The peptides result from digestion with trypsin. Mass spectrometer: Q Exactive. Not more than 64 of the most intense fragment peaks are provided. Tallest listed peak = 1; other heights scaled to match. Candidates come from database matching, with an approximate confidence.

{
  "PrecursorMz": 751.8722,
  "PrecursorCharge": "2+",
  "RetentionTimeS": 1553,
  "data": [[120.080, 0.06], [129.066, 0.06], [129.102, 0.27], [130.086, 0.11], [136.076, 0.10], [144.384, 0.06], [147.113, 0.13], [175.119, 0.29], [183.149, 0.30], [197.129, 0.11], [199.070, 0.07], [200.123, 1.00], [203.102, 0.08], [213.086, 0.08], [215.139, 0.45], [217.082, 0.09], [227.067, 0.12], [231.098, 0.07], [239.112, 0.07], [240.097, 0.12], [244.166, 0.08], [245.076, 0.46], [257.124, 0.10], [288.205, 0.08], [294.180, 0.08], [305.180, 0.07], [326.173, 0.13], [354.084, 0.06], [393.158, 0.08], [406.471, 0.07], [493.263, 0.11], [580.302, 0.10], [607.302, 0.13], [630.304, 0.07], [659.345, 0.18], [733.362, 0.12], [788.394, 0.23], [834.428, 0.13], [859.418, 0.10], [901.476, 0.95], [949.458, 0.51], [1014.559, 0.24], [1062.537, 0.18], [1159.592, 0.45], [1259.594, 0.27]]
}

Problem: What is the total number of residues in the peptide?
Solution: Number of residues: 14.

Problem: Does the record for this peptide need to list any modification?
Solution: None.

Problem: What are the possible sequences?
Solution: EDVPLDNLNTSGTK (99%)

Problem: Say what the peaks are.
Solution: y1-H2O at 129.10; y1-NH3 at 130.09; y1 at 147.11; a2 at 217.08; b2-H2O at 227.07; b2 at 245.08; y3 at 305.18; int(PLD) at 326.17; y5 at 493.26; y11++ at 580.30; y6 at 607.30; y8 at 834.43; y9 at 949.46; y10 at 1062.54; y11 at 1159.59

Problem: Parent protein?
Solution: Ubiquitin carboxyl-terminal hydrolase 7 (LOC409332, A0A7M7MQF9), residues 956 to 969.

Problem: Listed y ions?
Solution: y1, y3, y5, y6, y8, y9, y10 and y11.

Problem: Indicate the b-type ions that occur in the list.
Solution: b2.

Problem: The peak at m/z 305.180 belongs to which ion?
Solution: m/z 305.180, ion y3, the last 3 residues (GTK), charge 1+.